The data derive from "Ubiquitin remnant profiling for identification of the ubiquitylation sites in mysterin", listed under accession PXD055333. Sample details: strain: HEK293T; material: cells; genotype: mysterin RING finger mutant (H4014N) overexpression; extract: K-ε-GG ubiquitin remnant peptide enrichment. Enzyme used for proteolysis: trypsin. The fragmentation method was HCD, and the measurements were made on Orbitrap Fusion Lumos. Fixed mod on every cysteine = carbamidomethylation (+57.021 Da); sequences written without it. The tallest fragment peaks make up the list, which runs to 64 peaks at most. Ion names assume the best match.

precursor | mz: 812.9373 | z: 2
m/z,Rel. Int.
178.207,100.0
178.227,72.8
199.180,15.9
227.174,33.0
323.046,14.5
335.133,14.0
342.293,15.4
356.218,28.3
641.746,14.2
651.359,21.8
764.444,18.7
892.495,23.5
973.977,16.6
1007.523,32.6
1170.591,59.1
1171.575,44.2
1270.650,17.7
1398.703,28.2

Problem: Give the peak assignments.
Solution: a2+ (199.180) | b2+ (227.174) | b3+ (356.218) | y4+ (651.359) | y5+ (764.444) | y6+ (892.495) | y7+ (1007.523) | y8+ (1170.591) | y10+ (1398.703)

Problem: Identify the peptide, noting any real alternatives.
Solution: {"LLEVYDQLFK[+114.0429]SR": 0.99}

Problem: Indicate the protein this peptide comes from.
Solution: Nuclear pore complex protein Nup155 (NUP155, O75694), residues 1299 to 1310.

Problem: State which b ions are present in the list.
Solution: b2 and b3.